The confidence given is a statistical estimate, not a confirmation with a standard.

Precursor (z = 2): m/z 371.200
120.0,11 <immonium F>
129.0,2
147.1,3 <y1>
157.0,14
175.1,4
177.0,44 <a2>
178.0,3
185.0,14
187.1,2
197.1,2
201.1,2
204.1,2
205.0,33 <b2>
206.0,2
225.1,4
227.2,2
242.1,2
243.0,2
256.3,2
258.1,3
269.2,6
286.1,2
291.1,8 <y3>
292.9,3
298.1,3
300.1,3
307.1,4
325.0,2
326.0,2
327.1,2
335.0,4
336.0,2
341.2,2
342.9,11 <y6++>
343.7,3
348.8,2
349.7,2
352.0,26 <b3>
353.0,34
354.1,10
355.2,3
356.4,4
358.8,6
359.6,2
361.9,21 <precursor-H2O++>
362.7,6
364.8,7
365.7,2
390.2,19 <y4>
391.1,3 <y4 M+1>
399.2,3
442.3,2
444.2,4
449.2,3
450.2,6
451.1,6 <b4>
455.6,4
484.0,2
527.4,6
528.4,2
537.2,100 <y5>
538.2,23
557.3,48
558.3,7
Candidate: GFFVSGK - 99%
Mods: none
Molecular formula: C36H52N8O9
Monoisotopic mass: 740.3857 Da
Backbone bonds with an ion: 5 of 6
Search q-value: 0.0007
Termini: one end was not made by the enzyme
Stretches of unproven order: S5-G6

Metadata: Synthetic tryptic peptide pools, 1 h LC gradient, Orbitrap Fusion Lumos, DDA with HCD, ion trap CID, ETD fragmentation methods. Recorded for this sample: run type: standard; material: synthetic tryptic peptide pool. Peptide fragmentation: CID. Fragment masses are of low resolution, good to about 0.5 m/z. Origin: chemical peptide synthesis.